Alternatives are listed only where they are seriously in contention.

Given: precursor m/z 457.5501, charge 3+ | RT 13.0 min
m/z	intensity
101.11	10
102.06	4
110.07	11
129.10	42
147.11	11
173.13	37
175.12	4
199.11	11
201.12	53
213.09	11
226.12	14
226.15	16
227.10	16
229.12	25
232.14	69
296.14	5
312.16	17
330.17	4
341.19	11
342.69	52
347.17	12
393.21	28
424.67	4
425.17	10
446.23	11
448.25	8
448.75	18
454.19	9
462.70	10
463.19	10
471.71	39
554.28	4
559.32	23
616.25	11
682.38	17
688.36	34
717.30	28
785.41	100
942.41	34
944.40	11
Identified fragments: 147.11: y1 | 341.19: y3 | 616.25: y5 | 717.30: y6 | 942.41: y8 | 471.71: y8^2 | 229.12: b2 | 330.17: b3 | 129.10: y1-H2O | 462.70: y8-H2O^2 | 463.19: y8-NH3^2 | 312.16: b3-H2O | 201.12: a2 | 101.11: imm(K) | 110.07: imm(H)
Candidates, best first:
#1 VQ(+0.98)TVPQTC(+57.02)DGHK (98%)
Modifications: deamidation on Q2 and carbamidomethylation on C8
Error: -0.8 ppm
Bond coverage: 7 of 11
Precursor neutral mass: 1369.628 Da

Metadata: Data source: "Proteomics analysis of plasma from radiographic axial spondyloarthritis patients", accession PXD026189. This one is from Homo sapiens. Conditions of this sample: material: depleted plasma; treatment: adalimumab; clinical group: axial spondyloarthritis, responder. For digestion, trypsin was used. Acquisition instrument: Q Exactive HF.